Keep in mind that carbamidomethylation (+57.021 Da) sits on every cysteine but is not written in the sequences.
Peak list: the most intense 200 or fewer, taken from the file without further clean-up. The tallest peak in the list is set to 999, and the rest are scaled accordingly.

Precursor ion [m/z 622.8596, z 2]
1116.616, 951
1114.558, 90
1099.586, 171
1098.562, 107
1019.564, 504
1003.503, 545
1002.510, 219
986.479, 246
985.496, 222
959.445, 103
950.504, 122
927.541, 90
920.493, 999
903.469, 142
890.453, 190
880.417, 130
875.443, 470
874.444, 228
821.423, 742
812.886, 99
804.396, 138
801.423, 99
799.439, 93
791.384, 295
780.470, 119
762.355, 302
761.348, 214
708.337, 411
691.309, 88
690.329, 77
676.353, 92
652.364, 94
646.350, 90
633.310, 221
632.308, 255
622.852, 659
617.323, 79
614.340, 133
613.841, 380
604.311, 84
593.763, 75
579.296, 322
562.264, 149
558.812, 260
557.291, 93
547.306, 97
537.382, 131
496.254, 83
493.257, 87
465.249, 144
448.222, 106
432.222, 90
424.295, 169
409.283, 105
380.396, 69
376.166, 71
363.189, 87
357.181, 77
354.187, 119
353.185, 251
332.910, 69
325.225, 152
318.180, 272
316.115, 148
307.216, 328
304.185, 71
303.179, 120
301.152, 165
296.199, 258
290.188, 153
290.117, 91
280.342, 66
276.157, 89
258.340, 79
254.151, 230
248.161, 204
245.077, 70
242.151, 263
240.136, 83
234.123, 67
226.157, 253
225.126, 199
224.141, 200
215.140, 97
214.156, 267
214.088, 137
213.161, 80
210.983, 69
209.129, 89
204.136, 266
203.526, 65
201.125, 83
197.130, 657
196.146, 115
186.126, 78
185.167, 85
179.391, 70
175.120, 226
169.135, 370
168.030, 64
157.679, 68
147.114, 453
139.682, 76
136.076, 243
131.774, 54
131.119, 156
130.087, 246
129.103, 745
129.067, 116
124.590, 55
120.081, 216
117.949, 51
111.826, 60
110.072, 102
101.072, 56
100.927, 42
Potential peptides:
1. KPVVLENFNGK | 0.99
Mass error: +9.8 ppm
Share of listed intensity explained: 48%
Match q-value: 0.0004
Measured neutral mass: 1243.705 Da
Order not fixed by the main ion series: none
What each peak is: 120.08 (imm(F)) | 129.10 (y1-H2O) | 130.09 (y1-NH3) | 147.11 (y1) | 169.14 (internal PV-CO) | 185.17 (internal VL-CO) | 186.13 (y2-H2O) | 197.13 (internal PV) | 204.14 (y2) | 209.13 (b2-NH3) | 213.16 (internal VL) | 226.16 (b2) | 296.20 (internal PVV) | 301.15 (y3-NH3) | 307.22 (b3-H2O) | 318.18 (y3) | 325.23 (b3) | 357.18 (internal LEN) | 376.17 (internal NFN) | 409.28 (internal PVVL) | 424.30 (b4) | 448.22 (y4-NH3) | 465.25 (y4) | 537.38 (b5) | 558.81 (y10^2+) | 562.26 (y5-NH3) | 579.30 (y5) | 690.33 (y6-H2O) | 691.31 (y6-NH3) | 708.34 (y6) | 780.47 (b7) | 804.40 (y7-NH3) | 821.42 (y7) | 903.47 (y8-NH3) | 920.49 (y8) | 927.54 (b8) | 1019.56 (y9) | 1099.59 (y10-NH3) | 1116.62 (y10)

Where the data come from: enzyme=trypsin. The fragmentation method was HCD, and the measurements were made on Orbitrap Fusion Lumos.